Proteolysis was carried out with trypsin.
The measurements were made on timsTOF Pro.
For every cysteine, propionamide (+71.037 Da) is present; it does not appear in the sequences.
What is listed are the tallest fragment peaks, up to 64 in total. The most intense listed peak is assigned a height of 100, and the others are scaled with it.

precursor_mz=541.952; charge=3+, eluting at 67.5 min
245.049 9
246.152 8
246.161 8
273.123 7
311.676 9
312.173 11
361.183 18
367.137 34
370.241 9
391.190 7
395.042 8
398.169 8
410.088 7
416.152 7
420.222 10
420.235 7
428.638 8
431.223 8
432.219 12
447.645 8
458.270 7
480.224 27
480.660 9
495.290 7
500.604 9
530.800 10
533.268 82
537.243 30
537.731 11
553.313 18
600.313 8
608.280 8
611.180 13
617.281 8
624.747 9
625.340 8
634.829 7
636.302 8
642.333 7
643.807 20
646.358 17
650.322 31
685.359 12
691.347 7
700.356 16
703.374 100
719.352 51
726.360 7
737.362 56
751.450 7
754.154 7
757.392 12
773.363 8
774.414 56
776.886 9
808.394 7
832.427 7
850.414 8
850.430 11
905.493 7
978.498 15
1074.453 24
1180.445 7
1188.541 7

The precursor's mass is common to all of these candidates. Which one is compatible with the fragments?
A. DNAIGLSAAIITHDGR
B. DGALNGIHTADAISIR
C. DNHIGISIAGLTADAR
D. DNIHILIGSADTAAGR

Candidate C: DNHIGISIAGLTADAR.

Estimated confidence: 0.99
Interpreted peaks:
246.15,y2
361.18,y3
432.22,y4
533.27,y5
646.36,y6
703.37,y7
774.41,y8
367.14,b3
480.22,b4
537.24,b5
650.32,b6
737.36,b7
850.43,b8
978.50,b10
685.36,y7-H2O
757.39,y8-NH3
719.35,b7-H2O
832.43,b8-H2O